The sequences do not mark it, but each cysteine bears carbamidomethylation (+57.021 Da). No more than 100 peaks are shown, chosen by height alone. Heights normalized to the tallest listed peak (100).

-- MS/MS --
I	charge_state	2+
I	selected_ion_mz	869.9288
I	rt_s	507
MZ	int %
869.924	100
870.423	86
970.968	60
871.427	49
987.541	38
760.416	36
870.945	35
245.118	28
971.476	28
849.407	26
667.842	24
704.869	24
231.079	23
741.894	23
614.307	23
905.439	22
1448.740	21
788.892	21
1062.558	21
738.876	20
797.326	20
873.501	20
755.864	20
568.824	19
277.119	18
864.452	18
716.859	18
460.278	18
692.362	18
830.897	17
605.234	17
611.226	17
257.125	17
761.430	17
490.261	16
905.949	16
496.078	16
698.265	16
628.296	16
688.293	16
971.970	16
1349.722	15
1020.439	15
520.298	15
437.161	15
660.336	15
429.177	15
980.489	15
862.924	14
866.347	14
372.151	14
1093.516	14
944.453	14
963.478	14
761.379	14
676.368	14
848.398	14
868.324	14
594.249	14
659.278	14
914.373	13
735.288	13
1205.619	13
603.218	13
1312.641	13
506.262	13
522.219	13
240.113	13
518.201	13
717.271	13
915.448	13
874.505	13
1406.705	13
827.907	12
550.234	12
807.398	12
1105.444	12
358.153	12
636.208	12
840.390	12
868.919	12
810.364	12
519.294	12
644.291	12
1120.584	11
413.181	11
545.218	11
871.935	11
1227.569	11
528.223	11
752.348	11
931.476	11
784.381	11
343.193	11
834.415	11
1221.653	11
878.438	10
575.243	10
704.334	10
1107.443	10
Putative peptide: SMGGGQSFNIGLTNLDK
Certainty: 0.55
Fragment annotation:
mz,ion
760.416,y7
873.501,y8
987.541,y9
1221.653,y11
1349.722,y12
1406.705,y13
518.201,b6
605.234,b7
866.347,b9
869.924,p++
870.423,p++ isotope
874.505,y8 isotope

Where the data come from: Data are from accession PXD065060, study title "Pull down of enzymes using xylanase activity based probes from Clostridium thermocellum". organism=Acetivibrio thermocellus DSM 2360. The sample: strain: DSM 2360; material: secretome; medium: MTC medium with cellobiose. The enzyme used for digestion was trypsin. Spectra were acquired on timsTOF HT.